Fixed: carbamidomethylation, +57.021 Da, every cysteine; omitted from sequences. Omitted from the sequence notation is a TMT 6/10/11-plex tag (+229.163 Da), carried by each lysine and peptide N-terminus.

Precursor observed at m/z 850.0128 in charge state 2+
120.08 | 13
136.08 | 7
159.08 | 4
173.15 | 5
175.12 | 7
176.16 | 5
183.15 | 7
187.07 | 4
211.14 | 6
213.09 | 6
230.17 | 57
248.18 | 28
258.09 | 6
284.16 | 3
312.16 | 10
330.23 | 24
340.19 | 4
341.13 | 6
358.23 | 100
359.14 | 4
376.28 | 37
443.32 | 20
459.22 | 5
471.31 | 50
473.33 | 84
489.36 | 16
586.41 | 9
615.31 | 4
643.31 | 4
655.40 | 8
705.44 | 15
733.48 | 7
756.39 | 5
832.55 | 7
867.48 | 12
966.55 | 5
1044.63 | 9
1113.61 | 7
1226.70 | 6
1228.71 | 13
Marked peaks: 376.28 (y1), 473.33 (y2), 586.41 (y3), 733.48 (y4), 832.55 (y5), 1044.63 (y7), 1228.71 (y9), 358.23 (b1), 471.31 (b2), 655.40 (b4), 867.48 (b6), 966.55 (b7), 1113.61 (b8), 1226.70 (b9), 330.23 (a1), 443.32 (a2), 183.15 (internal-IP-CO), 211.14 (internal-IP), 213.09 (internal-PD), 312.16 (internal-PDV), 459.22 (internal-PDVF), 643.31 (internal-PSPDVF), 120.08 (F immonium), 230.17 (tag ion)
Call: QIPSPDVFLPK (confidence 0.99)
Modified residues: only the fixed ones; Chemical formula: C75[13C]8H133N15[15N]2O20; Matched intensity: 80%; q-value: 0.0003; Organism: Homo sapiens; Precursor neutral mass: 1698.011 Da

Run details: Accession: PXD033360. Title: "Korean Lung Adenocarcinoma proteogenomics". Sample origin: Homo sapiens. Sample details: material: lung tissue; clinical group: never-smoker lung adenocarcinoma without EGFR or ALK alteration; extract: tryptic peptides, high-pH reversed-phase fraction, global proteome; fraction: 15. Proteins were proteolysed with trypsin. Instrument = Q Exactive; fragmentation = HCD.